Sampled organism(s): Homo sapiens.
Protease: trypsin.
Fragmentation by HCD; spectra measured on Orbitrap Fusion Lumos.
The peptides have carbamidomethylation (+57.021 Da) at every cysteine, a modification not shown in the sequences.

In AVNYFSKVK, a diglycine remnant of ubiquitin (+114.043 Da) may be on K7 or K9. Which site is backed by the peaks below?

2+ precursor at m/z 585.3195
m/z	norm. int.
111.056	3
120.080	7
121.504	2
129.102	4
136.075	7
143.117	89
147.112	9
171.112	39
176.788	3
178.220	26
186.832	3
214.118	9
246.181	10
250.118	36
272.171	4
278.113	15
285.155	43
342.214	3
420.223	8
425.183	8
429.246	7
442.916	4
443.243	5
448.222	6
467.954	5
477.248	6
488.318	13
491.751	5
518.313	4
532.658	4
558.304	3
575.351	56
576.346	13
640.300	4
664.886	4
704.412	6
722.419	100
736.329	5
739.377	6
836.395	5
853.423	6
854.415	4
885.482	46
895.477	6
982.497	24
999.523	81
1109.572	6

The residue carrying it is K7: AVNYFSK(+114.04)VK. Judged by y(1) at 147.112 and y(2) at 246.181, the fit is to K7 and not to K9.

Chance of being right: 99%
Fragment ions:
120.080 → immonium F
129.102 → y(1)-H2O
136.075 → immonium Y
143.117 → a(2)
147.112 → y(1)
171.112 → b(2)
214.118 → internal-VN
246.181 → y(2)
250.118 → internal-NY-CO
278.113 → internal-NY
285.155 → b(3)
342.214 → internal-K(+114.04)V
420.223 → a(4)
425.183 → internal-NYF
429.246 → internal-SK(+114.04)V
443.243 → y(6)^2+
448.222 → b(4)
477.248 → internal-FSK(+114.04)
488.318 → y(3)
491.751 → y(7)-NH3^2+
575.351 → y(4)
704.412 → y(5)-H2O
722.419 → y(5)
885.482 → y(6)
982.497 → y(7)-NH3
999.523 → y(7)